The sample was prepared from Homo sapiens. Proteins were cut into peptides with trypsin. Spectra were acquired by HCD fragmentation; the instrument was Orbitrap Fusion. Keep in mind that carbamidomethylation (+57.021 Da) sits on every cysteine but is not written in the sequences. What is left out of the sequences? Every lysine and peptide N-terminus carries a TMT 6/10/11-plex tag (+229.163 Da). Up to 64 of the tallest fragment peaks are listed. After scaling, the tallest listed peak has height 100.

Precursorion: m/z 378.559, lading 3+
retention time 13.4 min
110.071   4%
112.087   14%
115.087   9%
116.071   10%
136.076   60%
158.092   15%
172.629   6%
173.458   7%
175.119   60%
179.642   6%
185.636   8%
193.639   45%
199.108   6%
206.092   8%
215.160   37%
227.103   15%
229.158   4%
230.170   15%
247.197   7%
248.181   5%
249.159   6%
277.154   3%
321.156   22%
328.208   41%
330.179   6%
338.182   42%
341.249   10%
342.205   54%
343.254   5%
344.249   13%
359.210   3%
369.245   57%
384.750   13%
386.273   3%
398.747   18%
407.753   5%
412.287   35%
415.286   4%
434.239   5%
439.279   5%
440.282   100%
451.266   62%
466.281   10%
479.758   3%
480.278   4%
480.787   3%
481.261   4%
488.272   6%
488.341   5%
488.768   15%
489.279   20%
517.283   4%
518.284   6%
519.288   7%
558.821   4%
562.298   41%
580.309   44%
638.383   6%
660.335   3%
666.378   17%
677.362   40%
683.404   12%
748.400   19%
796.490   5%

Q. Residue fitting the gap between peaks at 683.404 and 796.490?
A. The residue mass of leucine or isoleucine (L/I) is 113.084, which matches the gap of 113.086.

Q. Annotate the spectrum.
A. 112.087 is immonium R-NH3; 136.076 is immonium Y; 158.092 is y1-NH3; 175.119 is y1; 193.639 is b1++; 199.108 is internal PE-CO; 227.103 is internal PE; 229.158 is b2++; 230.170 is tag ion; 249.159 is internal LY-CO; 277.154 is internal LY; 321.156 is y2-NH3; 330.179 is y5-H2O++; 338.182 is y2; 342.205 is b4++; 386.273 is b1; 398.747 is b5++; 434.239 is y3-NH3; 440.282 is b2-NH3; 451.266 is y3; 480.278 is b6++; 562.298 is y4-H2O; 580.309 is y4; 660.335 is y5-NH3; 666.378 is b4-NH3; 677.362 is y5; 683.404 is b4; 748.400 is y6; 796.490 is b5

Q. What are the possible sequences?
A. RAPELYR
Estimated confidence: firm, 99%

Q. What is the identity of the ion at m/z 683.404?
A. The annotation at m/z 683.404 is b4, which stands for the first 4 residues (RAPE), charge 1+.

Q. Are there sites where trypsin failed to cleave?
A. Uncut after R1; total 1.

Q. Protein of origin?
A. Guanine nucleotide-exchange factor SEC12 (PREB, Q9HCU5), residues 5 to 11.